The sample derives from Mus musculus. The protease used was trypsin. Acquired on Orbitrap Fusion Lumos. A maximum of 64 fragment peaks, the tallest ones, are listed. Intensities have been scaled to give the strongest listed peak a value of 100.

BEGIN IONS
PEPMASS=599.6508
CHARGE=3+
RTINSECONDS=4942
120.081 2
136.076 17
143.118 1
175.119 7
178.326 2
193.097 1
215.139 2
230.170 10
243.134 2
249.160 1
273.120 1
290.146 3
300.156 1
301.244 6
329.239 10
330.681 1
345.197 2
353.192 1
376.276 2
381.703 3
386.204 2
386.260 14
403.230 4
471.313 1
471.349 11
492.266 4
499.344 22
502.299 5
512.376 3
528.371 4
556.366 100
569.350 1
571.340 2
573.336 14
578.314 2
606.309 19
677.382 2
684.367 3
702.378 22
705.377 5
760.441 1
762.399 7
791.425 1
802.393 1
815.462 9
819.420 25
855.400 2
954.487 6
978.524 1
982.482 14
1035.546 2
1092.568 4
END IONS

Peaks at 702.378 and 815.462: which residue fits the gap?
Gap: 113.084 | Match: leucine or isoleucine (L/I) | Residue mass: 113.084

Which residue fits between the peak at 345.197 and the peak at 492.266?
The peaks are 147.069 apart, matching phenylalanine (F) with residue mass 147.068.

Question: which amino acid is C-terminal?
The residue is arginine (R).

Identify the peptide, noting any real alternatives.
(tmt)-DFNVGGYIQ(deam)AVLDR
Confidence in the match: 99%

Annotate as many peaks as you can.
120.081 -> imm F, 136.076 -> imm Y, 175.119 -> y(1), 215.139 -> internal-IQ(deam)-28, 230.170 -> whole tag, 243.134 -> internal-IQ(deam), 273.120 -> y(2)-17, 290.146 -> y(2), 300.156 -> internal-Q(deam)AV, 345.197 -> b(1), 386.204 -> y(3)-17, 403.230 -> y(3), 492.266 -> b(2), 502.299 -> y(4), 573.336 -> y(5), 578.314 -> a(3), 606.309 -> b(3), 677.382 -> a(4), 684.367 -> y(6)-18, 702.378 -> y(6), 705.377 -> b(4), 762.399 -> b(5), 791.425 -> a(6), 802.393 -> b(6)-17, 815.462 -> y(7), 819.420 -> b(6), 954.487 -> a(7), 978.524 -> y(8), 982.482 -> b(7), 1035.546 -> y(9), 1092.568 -> y(10)

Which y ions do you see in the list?
y1, y2, y3, y4, y5, y6, y7, y8, y9 and y10.

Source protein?
Glycogen phosphorylase, muscle form (Pygm, Q9WUB3), residues 257 to 270; it is shared, with other genes numbering 1.

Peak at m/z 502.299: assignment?
m/z 502.299 is labelled y(4), which refers to the last 4 residues (VLDR), charge 1+.

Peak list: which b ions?
b1, b2, b3, b4, b5, b6 and b7.